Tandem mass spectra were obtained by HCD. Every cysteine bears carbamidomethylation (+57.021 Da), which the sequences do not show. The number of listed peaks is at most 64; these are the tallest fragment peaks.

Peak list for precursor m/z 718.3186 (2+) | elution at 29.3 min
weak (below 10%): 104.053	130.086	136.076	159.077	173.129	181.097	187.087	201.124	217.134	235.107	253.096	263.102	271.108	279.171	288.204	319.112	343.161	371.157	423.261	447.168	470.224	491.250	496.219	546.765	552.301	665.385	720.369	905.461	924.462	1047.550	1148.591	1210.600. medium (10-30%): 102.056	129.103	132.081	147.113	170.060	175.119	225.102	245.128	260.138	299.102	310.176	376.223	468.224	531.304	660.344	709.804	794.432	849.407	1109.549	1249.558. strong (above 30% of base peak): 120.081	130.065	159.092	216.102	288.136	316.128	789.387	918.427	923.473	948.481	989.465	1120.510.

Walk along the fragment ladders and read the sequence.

Precursor m/z 718.3186, charge 2+, neutral mass 1434.623 Da.

y series, C-terminal residue first, counted from water plus a proton (19.018):
y1 175.119: +156.101 = R
y2 288.204: +113.085 = L/I
y4 531.304: +243.100 = a gap (could be D + Q, or E + N, or G + W, in either order)
y5 660.344: +129.040 = E
y6 789.387: +129.043 = E
y7 918.427: +129.040 = E
y8 989.465: +71.038 = A
y9 1120.510: +131.045 = M
y10 1249.558: +129.048 = E
Taking the last y ion from MH+ leaves 186.07 = W

b ladder, read from the N-terminal end, beginning with a proton (1.007):
b2 316.128: +315.121 = a gap (could be E + W, in either order)
b3 447.168: +131.040 = M

Together the steps give WEMAEEE[243.100 Da]LR, with each open stretch written as its mass. I and L are not distinguished.

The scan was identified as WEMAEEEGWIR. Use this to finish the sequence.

The gap of 243.100 is GW, calculated 243.101.
Its calculated mass is 1434.624 Da, and the precursor gives 1434.623.

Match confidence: very strong
Ions assigned:
ion	m/z
y1+	175.119
y2+	288.204
y4+	531.304
y5+	660.344
y6+	789.387
y7+	918.427
y8+	989.465
y9+	1120.510
y10+	1249.558
b2+	316.128
b3+	447.168
a2+	288.136
parent-NH3++	709.804
immonium E	102.056
immonium M	104.053
immonium W	159.092